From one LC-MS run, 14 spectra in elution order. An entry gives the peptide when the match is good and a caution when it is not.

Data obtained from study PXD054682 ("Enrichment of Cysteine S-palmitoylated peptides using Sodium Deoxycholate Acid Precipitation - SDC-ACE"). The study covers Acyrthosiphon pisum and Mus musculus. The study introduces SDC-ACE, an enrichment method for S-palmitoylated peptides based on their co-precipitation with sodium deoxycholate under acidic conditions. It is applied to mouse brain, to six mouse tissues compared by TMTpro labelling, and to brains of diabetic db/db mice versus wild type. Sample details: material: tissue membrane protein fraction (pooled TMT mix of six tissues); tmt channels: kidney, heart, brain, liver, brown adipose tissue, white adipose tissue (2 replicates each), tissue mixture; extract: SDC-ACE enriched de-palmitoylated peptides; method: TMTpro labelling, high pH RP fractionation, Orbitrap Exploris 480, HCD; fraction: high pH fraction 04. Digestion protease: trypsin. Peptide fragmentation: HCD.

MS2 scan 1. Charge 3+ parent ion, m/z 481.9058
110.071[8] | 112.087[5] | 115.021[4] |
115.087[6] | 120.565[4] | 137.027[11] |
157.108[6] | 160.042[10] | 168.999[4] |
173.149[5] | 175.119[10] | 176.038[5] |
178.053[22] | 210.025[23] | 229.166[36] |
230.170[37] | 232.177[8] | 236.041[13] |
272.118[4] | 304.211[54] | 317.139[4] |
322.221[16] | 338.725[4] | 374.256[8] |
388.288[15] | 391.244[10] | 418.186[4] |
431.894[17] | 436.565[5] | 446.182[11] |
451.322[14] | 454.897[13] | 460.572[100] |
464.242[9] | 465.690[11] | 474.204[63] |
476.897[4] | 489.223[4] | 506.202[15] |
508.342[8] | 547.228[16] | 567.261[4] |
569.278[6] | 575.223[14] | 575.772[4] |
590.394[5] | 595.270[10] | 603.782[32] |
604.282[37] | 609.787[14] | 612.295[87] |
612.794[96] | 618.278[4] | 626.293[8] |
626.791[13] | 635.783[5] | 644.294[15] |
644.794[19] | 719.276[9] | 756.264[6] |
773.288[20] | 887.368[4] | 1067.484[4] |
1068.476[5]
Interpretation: RC[Carbamidomethyl]EEM[Oxidation]DRK[TMTpro] (85%); alternatively anything else (15%)
Precursor error: +1.7 ppm | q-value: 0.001 | Protein match: V-type proton ATPase 116 kDa subunit a 1 (Atp6v0a1, Q9Z1G4) | Order not fixed by the main ion series: M5-D6
Marked peaks: 460.572 precursor-CH4SO^3, 304.211 y2^2, 773.288 b6-CH4SO, 644.794 y7^2 isotope, 547.228 a4, 644.294 y7^2, 451.322 y1, 575.223 b4, 446.182 b3, 635.783 y7-NH3^2, 112.087 imm R-NH3, 590.394 y2-NH3, 418.186 a3, 317.139 b2

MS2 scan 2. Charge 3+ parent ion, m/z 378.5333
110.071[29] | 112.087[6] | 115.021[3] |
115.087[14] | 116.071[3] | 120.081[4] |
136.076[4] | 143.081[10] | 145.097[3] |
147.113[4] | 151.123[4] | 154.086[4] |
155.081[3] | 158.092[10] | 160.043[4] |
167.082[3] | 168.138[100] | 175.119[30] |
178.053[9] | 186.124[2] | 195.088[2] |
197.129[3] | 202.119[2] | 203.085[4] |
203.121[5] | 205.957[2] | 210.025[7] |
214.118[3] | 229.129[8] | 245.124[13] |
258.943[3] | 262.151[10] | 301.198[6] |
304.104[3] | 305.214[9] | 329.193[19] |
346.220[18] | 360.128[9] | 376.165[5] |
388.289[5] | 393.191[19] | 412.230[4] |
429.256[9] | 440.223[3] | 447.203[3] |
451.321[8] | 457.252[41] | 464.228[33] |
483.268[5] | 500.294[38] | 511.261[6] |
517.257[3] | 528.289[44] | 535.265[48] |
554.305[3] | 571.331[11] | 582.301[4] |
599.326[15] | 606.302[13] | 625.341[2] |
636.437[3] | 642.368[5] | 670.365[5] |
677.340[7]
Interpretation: RTAQAAAAMSR (99%)
Precursor error: +0.8 ppm | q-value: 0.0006 | Protein match: Galactokinase (Galk1, Q9R0N0) | Order not fixed by the main ion series: R1-A3
Marked peaks: 535.265 y5, 528.289 b5, 457.252 b4, 500.294 a5, 464.228 y4, 175.119 y1, 393.191 y3, 329.193 b3, 599.326 b6, 115.087 int. AA-CO, 245.124 y2-NH3, 606.302 y6, 571.331 a6, 143.081 int. AA, 158.092 y1-NH3, 262.151 y2, 429.256 a4, 229.129 b4^2, 677.340 y7, 112.087 imm R-NH3, 301.198 a3, 511.261 b5-NH3, 670.365 b7, 642.368 a7, 376.165 y3-NH3, 582.301 b6-NH3, 203.085 int. AM, 214.118 int. AAA, 517.257 y5-H2O, 447.203 y4-NH3, 440.223 b4-NH3

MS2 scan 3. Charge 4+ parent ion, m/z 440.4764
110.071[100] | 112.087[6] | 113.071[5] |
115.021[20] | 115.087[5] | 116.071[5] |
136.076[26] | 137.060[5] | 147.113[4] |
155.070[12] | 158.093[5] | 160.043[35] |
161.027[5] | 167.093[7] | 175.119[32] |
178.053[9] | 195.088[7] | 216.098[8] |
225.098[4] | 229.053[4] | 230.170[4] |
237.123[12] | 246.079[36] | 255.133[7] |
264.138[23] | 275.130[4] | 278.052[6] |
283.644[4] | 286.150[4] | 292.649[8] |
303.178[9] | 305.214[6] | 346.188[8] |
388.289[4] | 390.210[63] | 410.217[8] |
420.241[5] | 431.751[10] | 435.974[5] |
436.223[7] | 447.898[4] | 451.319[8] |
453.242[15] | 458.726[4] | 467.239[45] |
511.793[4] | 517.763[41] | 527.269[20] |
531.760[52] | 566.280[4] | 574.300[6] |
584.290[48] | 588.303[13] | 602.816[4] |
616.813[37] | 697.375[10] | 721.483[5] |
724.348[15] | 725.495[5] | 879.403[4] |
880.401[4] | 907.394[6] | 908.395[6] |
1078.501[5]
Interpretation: [TMTpro]-DRN[Deamidated]QNELGHSQR (95%)
Precursor error: +2.0 ppm | Protein match: Sideroflexin-2 (Sfxn2, Q925N2) | Order not fixed by the main ion series: R2-N3
Marked peaks: 110.071 imm H, 390.210 y3, 531.760 b6^2, 584.290 y5, 467.239 b5^2, 616.813 b8^2, 175.119 y1, 264.138 y4^2, 527.269 y4, 588.303 b7^2, 697.375 y6, 303.178 y2, 410.217 b4^2, 292.649 y5^2, 346.188 b3^2, 216.098 int. SQ, 436.223 precursor-NH3^4, 255.133 y4-H2O^2, 167.093 int. GH-CO, 195.088 int. GH, 305.214 whole tag, 112.087 imm R-NH3, 420.241 b1, 435.974 precursor-H2O^4, 158.093 y1-NH3, 566.280 y5-H2O, 225.098 int. HS, 458.726 b5-NH3^2, 283.644 y5-H2O^2, 286.150 y2-NH3

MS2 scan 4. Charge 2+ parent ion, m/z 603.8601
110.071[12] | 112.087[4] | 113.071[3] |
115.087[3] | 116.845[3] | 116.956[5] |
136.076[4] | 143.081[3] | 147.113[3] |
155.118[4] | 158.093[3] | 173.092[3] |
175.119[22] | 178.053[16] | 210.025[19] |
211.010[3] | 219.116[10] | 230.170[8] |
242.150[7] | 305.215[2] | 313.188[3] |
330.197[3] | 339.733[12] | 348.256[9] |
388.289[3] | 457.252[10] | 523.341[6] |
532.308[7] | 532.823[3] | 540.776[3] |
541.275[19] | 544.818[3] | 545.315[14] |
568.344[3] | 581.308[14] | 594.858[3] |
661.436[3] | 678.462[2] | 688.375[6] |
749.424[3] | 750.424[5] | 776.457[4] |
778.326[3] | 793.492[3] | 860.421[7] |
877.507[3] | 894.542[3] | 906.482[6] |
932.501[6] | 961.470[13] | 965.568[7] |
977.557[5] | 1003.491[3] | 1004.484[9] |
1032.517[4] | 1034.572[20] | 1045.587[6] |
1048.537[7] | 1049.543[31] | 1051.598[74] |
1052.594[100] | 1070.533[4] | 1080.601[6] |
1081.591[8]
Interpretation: AAVATDAK[TMTpro]R (90%)
Precursor error: +0.3 ppm | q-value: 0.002 | Protein match: Glutathione hydrolase 1 proenzyme (Ggt1, Q60928) | Order not fixed by the main ion series: A7-K8
Marked peaks: 175.119 y1, 965.568 y6, 242.150 b3, 112.087 imm R-NH3, 776.457 y4-NH3, 594.858 precursor-H2O^2, 115.087 a2, 143.081 b2, 568.344 y8^2, 894.542 y5, 661.436 y3-NH3, 877.507 y5-NH3, 532.823 y7^2, 158.093 y1-NH3, 793.492 y4, 313.188 b4, 678.462 y3, 305.215 whole tag

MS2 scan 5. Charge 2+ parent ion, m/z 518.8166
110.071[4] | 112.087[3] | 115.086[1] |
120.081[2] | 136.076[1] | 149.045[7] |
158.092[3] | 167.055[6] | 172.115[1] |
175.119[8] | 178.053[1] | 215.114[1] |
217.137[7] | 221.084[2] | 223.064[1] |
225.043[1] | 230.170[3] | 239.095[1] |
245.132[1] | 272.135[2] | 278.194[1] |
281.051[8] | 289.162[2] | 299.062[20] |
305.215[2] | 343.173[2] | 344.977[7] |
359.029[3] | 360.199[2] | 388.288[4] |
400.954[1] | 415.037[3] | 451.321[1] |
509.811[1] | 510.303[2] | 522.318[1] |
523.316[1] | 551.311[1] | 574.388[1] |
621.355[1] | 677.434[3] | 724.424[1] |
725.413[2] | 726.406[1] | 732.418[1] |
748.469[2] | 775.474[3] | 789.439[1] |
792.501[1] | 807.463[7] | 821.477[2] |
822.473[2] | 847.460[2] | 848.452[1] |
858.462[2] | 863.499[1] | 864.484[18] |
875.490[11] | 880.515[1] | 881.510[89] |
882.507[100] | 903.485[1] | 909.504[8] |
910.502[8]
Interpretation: MLK[TMTpro]AGGR (50%); alternatively anything else (50%)
Marked peaks: 175.119 y1, 217.137 a2, 677.434 b3, 158.092 y1-NH3, 775.474 y5-NH3, 112.087 imm R-NH3, 360.199 y4, 510.303 precursor-NH3^2, 305.215 whole tag, 343.173 y4-NH3, 272.135 y3-NH3, 289.162 y3, 748.469 b4, 245.132 b2, 509.811 precursor-H2O^2, 215.114 y2-NH3, 792.501 y5

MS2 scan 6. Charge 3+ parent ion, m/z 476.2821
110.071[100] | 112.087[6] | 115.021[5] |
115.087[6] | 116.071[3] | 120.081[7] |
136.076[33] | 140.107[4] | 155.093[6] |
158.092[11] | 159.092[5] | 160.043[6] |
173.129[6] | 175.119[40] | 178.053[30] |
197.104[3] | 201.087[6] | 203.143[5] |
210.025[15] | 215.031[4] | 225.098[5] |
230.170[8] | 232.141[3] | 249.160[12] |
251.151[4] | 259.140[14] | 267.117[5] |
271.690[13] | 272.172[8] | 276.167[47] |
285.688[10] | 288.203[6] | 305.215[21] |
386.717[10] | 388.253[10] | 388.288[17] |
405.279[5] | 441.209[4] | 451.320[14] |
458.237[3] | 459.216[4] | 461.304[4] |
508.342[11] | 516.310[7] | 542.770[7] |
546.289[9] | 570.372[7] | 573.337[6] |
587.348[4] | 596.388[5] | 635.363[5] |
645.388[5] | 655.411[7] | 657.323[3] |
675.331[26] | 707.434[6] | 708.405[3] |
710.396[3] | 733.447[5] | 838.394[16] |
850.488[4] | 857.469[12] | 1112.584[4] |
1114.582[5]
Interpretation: HK[TMTpro]SDFGK[TMTpro] (65%); alternatively anything else (35%)
Marked peaks: 110.071 imm H, 305.215 whole tag, 451.320 y1, 857.469 y5, 508.342 y2, 386.717 b4^2, 285.688 b2^2, 655.411 y3, 570.372 b2, 120.081 imm F, 645.388 y6^2

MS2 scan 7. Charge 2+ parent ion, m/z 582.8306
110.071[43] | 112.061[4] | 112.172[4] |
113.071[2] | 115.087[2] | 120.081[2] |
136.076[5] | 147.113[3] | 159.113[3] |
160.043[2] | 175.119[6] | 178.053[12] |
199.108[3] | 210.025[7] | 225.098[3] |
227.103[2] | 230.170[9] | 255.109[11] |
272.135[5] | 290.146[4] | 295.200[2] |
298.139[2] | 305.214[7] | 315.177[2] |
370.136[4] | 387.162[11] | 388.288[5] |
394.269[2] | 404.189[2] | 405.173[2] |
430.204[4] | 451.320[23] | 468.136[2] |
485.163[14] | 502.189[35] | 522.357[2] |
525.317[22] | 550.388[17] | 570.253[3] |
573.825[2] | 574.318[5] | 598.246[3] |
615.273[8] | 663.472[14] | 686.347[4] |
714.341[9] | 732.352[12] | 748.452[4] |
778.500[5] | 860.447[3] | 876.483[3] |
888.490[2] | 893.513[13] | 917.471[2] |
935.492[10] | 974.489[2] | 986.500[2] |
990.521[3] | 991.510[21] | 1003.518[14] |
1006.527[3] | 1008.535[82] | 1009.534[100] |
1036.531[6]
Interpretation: DRDDIVK[TMTpro] (99%)
Precursor error: -0.4 ppm | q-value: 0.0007 | Protein match: Plasma membrane calcium-transporting ATPase 1 (Atp2b1, G5E829) | Order not fixed by the main ion series: none
Marked peaks: 502.189 b4, 451.320 y1, 525.317 y6^2, 550.388 y2, 485.163 b4-NH3, 663.472 y3, 387.162 b3, 255.109 b2-NH3, 714.341 b6, 615.273 b5, 305.214 whole tag, 272.135 b2, 778.500 y4, 574.318 precursor-NH3^2, 370.136 b3-NH3, 686.347 a6, 598.246 b5-NH3, 573.825 precursor-H2O^2

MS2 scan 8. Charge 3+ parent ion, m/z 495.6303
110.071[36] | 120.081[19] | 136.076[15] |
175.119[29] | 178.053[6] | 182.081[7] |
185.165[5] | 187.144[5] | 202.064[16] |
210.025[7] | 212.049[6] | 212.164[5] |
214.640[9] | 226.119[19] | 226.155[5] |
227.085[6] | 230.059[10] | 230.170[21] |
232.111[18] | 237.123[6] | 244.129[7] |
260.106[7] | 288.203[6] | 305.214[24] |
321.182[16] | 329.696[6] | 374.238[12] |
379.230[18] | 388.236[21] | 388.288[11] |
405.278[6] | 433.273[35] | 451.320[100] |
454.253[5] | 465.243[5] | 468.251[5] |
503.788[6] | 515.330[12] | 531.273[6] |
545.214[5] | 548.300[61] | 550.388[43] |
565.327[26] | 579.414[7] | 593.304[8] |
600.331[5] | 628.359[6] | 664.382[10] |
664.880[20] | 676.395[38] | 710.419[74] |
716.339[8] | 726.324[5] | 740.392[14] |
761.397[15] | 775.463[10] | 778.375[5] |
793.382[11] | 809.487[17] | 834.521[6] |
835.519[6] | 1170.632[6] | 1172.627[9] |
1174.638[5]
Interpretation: QDK[TMTpro]VC[Carbamidomethyl]VK[TMTpro] (90%)
Precursor error: +0.9 ppm | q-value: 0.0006 | Protein match: Unconventional myosin-Ib (Myo1b, P46735) | Order not fixed by the main ion series: Q1-K3
Marked peaks: 451.320 y1, 710.419 y3, 550.388 y2, 676.395 b3, 305.214 whole tag, 388.236 b4^2, 379.230 b4-H2O^2, 809.487 y4, 775.463 b4, 329.696 b3-H2O^2, 468.251 b5^2

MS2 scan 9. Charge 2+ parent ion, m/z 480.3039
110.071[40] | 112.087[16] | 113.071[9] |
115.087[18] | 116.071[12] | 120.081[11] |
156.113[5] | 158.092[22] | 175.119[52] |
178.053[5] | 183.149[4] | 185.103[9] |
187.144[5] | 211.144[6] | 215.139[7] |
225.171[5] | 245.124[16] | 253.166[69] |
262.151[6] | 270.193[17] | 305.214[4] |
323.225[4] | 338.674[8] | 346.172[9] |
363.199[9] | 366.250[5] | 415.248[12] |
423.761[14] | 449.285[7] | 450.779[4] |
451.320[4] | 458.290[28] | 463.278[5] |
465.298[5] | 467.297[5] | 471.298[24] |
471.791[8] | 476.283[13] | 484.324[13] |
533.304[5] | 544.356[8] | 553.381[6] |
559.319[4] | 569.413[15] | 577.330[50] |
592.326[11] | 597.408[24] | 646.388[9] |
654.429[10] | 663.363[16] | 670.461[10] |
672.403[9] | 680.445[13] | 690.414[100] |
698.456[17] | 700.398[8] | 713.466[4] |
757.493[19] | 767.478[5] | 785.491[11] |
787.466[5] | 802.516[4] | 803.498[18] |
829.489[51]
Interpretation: IRITLTSR (99%)
Precursor error: +0.9 ppm | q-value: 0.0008 | Protein match: Small ribosomal subunit protein uS10 (Rps20, P60867) | Order not fixed by the main ion series: none
Marked peaks: 690.414 y6, 253.166 b2-NH3, 175.119 y1, 829.489 y7-NH3, 577.330 y5, 471.298 precursor-H2O^2, 597.408 b5, 158.092 y1-NH3, 757.493 a7, 270.193 b2, 698.456 b6, 245.124 y2-NH3, 112.087 imm R-NH3, 569.413 a5, 423.761 y7^2, 476.283 y4, 484.324 b4, 680.445 b6-H2O, 415.248 y7-NH3^2, 785.491 b7, 670.461 a6, 346.172 y3-NH3, 672.403 y6-H2O, 363.199 y3, 471.791 precursor-NH3^2, 215.139 int. IT, 262.151 y2, 187.144 int. IT-CO, 366.250 b3-NH3, 767.478 b7-H2O, 467.297 b4-NH3, 559.319 y5-H2O

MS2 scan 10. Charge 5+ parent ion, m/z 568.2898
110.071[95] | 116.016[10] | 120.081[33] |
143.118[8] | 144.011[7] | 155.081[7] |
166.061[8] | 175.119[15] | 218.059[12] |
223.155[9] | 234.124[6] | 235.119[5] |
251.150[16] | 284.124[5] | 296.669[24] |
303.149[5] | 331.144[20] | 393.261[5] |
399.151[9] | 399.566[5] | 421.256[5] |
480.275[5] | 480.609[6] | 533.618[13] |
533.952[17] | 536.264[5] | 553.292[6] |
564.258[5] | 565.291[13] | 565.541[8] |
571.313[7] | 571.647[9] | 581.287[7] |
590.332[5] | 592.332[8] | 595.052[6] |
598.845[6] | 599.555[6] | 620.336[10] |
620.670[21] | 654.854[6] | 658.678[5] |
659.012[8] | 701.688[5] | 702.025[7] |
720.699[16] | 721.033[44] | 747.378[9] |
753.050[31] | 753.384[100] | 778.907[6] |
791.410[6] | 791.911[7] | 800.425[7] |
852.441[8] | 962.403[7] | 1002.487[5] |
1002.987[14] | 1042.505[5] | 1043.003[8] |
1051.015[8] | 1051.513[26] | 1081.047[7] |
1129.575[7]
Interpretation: C[Carbamidomethyl]GILHPGEDFLC[Carbamidomethyl]LEGK[TMTpro]DFNRR (99%)
Precursor error: +1.9 ppm | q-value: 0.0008 | Protein match: Plasma membrane calcium-transporting ATPase 1 (Atp2b1, G5E829) | Order not fixed by the main ion series: C1-G2, L4-H5, L13-E14, G15-D17, F18-R20
Marked peaks: 110.071 imm H, 120.081 imm F, 753.050 y16^3, 296.669 y4^2, 620.670 y12^3 isotope, 331.144 b3, 533.952 y10^3 isotope, 251.150 int. LH, 720.699 y15^3, 175.119 y1, 533.618 y10^3, 218.059 b2, 620.336 y12^3, 223.155 int. LH-CO, 399.151 int. PGED, 571.647 y11^3 isotope, 659.012 y13^3 isotope, 592.332 y4, 791.911 y10-NH3^2 isotope, 702.025 y14^3 isotope, 581.287 b5, 155.081 int. PG, 571.313 y11^3, 598.845 y7^2, 654.854 y8-NH3^2, 791.410 y10-NH3^2, 553.292 a5, 480.609 y9^3 isotope, 399.566 y7^3, 658.678 y13^3, 701.688 y14^3, 235.119 int. HP, 303.149 a3, 480.275 y9^3, 590.332 y7-NH3^2, 284.124 int. PGE, 421.256 int. GILH

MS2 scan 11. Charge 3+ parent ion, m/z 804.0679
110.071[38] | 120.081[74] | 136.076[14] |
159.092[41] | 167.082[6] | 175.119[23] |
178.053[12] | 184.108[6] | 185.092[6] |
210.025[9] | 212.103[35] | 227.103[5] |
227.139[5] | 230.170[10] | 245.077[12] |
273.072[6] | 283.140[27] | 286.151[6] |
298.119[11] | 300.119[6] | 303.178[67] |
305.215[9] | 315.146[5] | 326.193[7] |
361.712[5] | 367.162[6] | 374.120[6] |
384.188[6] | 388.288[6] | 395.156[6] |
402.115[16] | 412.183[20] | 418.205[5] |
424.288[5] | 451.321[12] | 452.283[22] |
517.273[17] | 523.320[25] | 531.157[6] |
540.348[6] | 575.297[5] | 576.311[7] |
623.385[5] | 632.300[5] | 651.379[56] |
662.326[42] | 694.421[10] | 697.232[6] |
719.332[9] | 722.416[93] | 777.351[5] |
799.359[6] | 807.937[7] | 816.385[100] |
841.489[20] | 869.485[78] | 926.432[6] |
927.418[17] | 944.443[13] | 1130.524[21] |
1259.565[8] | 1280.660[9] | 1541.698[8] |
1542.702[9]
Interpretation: [TMTpro]-FAQAFPNAEWQPSDVDQR (99%)
Precursor error: +6.0 ppm | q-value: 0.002 | Protein match: Methyltransferase-like 26 (Mettl26, Q9DCS2) | Specificity: one end was not made by the enzyme | Order not fixed by the main ion series: P6-A8
Marked peaks: 816.385 y7, 722.416 b4, 869.485 b5, 120.081 imm F, 303.178 y2, 651.379 b3, 159.092 imm W, 212.103 int. PN, 283.140 int. PNA, 523.320 b2, 175.119 y1, 452.283 b1, 1130.524 y9, 412.183 int. PNAE, 841.489 a5, 927.418 y8-NH3, 517.273 y4, 944.443 y8, 694.421 a4, 305.215 whole tag, 1542.702 y13 isotope, 1280.660 b9, 719.332 y6, 1541.698 y13, 1259.565 y10, 799.359 y7-NH3, 286.151 y2-NH3, 185.092 int. PS, 167.082 int. PS-H2O, 300.119 int. PSD, 926.432 y8-H2O, 184.108 int. PN-CO, 623.385 a3, 632.300 y5, 418.205 y3, 424.288 a1, 315.146 int. WQ

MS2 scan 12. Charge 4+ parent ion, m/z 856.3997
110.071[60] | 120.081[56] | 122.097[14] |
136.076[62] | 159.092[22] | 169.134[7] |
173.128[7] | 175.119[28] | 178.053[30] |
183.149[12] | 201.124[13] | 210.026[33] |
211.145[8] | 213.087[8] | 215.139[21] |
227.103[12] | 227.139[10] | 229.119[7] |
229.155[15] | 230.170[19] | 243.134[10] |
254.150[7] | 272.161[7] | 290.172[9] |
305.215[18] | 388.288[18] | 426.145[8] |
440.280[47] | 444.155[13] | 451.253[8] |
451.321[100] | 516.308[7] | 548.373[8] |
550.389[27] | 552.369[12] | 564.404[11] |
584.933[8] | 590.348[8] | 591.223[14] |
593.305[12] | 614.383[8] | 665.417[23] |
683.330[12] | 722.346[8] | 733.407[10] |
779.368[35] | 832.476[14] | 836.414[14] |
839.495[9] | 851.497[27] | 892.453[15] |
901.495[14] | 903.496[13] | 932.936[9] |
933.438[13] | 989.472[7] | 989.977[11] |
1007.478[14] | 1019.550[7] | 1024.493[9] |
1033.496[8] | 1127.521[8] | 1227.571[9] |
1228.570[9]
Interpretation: [TMTpro]-N[Deamidated]GLMDHEDFRAC[Carbamidomethyl]LISMGYDLGEAEFAR (85%); alternatively anything else (15%)
Precursor error: -0.1 ppm | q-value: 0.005 | Protein match: Alpha-actinin-2 (Actn2, Q9JI91) | Order not fixed by the main ion series: N1-L3, M4-D5, H6-L13, S15-M16, G17-Y18, A23-A26
Marked peaks: 136.076 imm Y, 110.071 imm H, 120.081 imm F, 779.368 y7, 175.119 y1, 305.215 whole tag, 892.453 y8, 1007.478 y9, 836.414 b5, 933.438 b13^2 isotope, 593.305 y5, 989.977 b14^2 isotope, 1228.570 y11 isotope, 932.936 b13^2, 1227.571 y11, 590.348 b3, 722.346 y6, 989.472 b14^2

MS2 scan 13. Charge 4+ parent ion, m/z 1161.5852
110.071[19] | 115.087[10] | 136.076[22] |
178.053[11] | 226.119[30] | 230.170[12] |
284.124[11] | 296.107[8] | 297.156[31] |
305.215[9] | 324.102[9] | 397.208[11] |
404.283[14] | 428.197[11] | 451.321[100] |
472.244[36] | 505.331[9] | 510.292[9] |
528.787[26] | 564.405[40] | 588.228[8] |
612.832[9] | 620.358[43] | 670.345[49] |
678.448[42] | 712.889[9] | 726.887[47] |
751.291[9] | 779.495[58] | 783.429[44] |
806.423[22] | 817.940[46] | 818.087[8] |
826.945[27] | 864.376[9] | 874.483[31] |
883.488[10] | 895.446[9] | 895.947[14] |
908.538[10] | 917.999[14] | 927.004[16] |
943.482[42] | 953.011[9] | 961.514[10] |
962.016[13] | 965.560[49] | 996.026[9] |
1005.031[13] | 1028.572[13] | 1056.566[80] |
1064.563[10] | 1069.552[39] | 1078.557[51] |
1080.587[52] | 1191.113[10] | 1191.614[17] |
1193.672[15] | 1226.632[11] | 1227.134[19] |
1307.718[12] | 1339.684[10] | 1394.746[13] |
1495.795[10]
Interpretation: [TMTpro]-VTN[Deamidated]GEHLPADLLSLSSSEPQAMC[Carbamidomethyl]YIETSNLDGETNLK[TMTpro] (99%)
Precursor error: +4.3 ppm | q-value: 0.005 | Protein match: Phospholipid-transporting ATPase IA (Atp8a1, P70704) | Order not fixed by the main ion series: G4-E5, P8-A9, S16-E18, P19-Q20, M22-E26
Marked peaks: 451.321 y1, 1056.566 b7, 779.495 y4, 1080.587 y7, 1078.557 b18^2, 670.345 b10^2, 965.560 y6, 726.887 b11^2, 817.940 b13-H2O^2, 783.429 b12^2, 620.358 b3, 678.448 y3, 943.482 b6, 564.405 y2, 1069.552 b18-H2O^2, 472.244 b6^2, 874.483 b14-H2O^2, 297.156 int. PQA, 226.119 int. PQ, 826.945 b13^2, 528.787 b7^2, 136.076 imm Y, 806.423 b5, 110.071 imm H, 1227.134 b21^2 isotope, 1191.614 b20^2 isotope, 927.004 b15^2, 1193.672 y8, 917.999 b15-H2O^2, 404.283 b1, 1028.572 a7, 1394.746 y10, 962.016 b16-NH3^2, 1005.031 b17-H2O^2, 1307.718 y9, 1226.632 b21^2, 284.124 int. PAD, 397.208 int. LPAD, 428.197 int. PQAM, 1191.113 b20^2, 908.538 y5, 883.488 b14^2, 961.514 b16-H2O^2, 1339.684 b10, 1495.795 y11, 305.215 whole tag, 751.291 int. PQAMC[Carbamidomethyl]Y, 510.292 int. PADLL, 324.102 int. C[Carbamidomethyl]Y, 612.832 b9^2, 505.331 b2, 588.228 int. PQAMC[Carbamidomethyl], 296.107 int. C[Carbamidomethyl]Y-CO

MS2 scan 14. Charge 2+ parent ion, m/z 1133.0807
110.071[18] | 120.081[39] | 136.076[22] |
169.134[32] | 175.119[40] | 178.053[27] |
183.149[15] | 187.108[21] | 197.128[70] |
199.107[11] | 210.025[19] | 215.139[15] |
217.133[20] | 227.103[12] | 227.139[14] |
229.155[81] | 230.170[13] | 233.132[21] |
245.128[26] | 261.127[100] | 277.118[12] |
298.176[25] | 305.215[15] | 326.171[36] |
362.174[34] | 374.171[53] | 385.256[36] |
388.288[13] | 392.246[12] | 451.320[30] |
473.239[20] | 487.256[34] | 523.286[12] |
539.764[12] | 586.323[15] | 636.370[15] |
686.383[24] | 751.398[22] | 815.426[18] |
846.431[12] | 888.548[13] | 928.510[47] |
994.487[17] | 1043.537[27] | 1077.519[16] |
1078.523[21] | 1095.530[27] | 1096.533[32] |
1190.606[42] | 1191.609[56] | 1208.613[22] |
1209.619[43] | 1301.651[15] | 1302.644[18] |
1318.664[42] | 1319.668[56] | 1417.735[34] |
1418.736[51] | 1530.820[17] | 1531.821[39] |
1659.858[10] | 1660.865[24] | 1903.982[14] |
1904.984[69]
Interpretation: M[Oxidation]LTPFELVQFDIETAEPLR (99%)
Precursor error: +3.1 ppm | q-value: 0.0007 | Protein match: Long-chain fatty acid transport protein 5 (Slc27a5, Q4LDG0) | Order not fixed by the main ion series: M1-L2, P4-F5, T14-E16, P17-L18
Marked peaks: 261.127 b2, 197.128 b2-CH4SO, 1191.609 y10 isotope, 1319.668 y11 isotope, 374.171 int. PFE, 1418.736 y12 isotope, 928.510 y8, 1318.664 y11, 1190.606 y10, 175.119 y1, 120.081 imm F, 385.256 y3, 362.174 b3, 1417.735 y12, 487.256 int. PFEL, 1043.537 y9, 298.176 b3-CH4SO, 686.383 y6, 233.132 a2, 815.426 y7, 1530.820 y13, 586.323 int. PFELV, 1903.982 y16, 1659.858 y14